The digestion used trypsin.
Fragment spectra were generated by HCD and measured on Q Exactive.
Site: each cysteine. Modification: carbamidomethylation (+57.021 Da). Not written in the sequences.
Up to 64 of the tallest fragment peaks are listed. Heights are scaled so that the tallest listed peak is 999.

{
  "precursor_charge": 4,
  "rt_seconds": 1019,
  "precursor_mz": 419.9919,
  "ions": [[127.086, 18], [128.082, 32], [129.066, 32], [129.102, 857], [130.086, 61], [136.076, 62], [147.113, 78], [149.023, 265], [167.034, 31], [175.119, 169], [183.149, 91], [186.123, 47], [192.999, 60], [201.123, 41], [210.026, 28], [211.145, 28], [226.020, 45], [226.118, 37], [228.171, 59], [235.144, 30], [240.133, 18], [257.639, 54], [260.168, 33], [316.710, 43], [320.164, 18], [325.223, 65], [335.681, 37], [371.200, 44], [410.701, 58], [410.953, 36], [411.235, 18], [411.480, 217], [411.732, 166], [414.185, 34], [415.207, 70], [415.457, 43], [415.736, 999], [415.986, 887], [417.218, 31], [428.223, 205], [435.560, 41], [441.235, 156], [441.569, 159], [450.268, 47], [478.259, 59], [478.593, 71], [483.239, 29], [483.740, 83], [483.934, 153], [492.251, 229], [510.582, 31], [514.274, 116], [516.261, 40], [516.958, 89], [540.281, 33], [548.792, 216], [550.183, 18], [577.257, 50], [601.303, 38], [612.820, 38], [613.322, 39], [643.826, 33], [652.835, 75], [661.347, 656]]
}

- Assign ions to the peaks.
  175.119 y1
335.681 y5^2+
371.200 y6^2+
428.223 y7^2+
492.251 y8^2+
548.792 y9^2+
612.820 y10^2+
661.347 y11^2+
441.235 y11^3+
483.934 y12^3+
516.958 y13^3+
228.171 b2
483.740 y8-NH3^2+
540.281 y9-NH3^2+
652.835 y11-NH3^2+
211.145 b2-NH3
415.736 parent-NH3^4+
226.118 internal PQ
325.223 internal VKP
415.986 parent-NH3^4+ isotope
441.569 y11^3+ isotope
613.322 y10^2+ isotope

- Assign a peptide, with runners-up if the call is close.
  KVKPQLQNAHAMRR
Chance of being right: 99%

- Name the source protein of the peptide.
  Pogo transposable element with KRAB domain (POGK, Q9P215), residues 236 to 249.

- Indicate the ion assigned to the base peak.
  The ion at m/z 415.736 is parent-NH3^4+, corresponding to the whole peptide after loss of ammonia.

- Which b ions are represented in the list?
  b2.